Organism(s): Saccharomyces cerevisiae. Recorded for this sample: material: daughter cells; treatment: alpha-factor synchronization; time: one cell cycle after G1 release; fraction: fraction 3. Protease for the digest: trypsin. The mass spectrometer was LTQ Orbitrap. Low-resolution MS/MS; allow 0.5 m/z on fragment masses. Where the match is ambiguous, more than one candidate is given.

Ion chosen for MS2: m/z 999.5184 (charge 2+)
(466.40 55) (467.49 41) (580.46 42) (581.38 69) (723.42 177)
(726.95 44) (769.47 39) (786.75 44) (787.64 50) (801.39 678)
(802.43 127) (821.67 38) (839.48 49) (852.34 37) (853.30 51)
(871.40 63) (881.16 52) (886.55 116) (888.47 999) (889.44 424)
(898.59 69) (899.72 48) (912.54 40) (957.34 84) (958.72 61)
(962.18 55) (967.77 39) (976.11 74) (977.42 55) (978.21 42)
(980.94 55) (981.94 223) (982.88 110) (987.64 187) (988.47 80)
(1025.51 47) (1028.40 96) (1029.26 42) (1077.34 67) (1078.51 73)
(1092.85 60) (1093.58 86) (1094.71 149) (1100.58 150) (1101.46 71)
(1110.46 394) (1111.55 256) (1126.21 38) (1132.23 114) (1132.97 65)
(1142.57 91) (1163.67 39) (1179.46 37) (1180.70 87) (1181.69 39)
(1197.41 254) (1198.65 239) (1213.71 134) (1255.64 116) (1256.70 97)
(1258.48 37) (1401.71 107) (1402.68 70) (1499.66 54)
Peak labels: 466.40 is b4-H2O, 580.46 is b5-NH3, 801.39 is y7, 802.43 is y7 isotope, 871.40 is y8-NH3, 888.47 is y8, 889.44 is y8 isotope, 898.59 is b8, 899.72 is b8 isotope, 987.64 is y9, 988.47 is y9 isotope, 1093.58 is b10-NH3, 1100.58 is y10, 1101.46 is y10 isotope, 1110.46 is b10, 1111.55 is b10 isotope, 1180.70 is b11-NH3, 1181.69 is b11-NH3 isotope, 1213.71 is y11, 1401.71 is y13, 1402.68 is y13 isotope
Peptide matches:
* NLQQLGMLLVSPGLDEDR, 90%
Modifications: none; Chemical formula: C85H144N24O29S; Precursor mass error: -1.5 ppm; Matched intensity: 55%; Bond coverage: 6 of 17; Neutral mass: 1997.022 Da